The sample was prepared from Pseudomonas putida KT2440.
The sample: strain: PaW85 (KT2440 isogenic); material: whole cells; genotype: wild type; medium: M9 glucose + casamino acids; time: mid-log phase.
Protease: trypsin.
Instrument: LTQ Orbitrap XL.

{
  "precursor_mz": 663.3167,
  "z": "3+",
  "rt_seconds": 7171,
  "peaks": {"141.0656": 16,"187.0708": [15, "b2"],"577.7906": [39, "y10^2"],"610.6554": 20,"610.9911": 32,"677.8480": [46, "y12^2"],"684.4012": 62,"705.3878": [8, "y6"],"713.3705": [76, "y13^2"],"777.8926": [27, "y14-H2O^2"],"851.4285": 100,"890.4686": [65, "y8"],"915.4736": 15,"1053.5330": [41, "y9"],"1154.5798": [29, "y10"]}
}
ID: ADDNFASLTYGQTSDKVR
Estimated confidence: good
Alternative assignments: none
Monoisotopic mass: 1986.9283 Da | Intensity explained: 58% | Bonds covered: 7 of 17 | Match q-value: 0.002 | Protein: Outer membrane protein H1 (oprH, Q88NM2) | Organism: Pseudomonas putida | Termini: one end was not made by the enzyme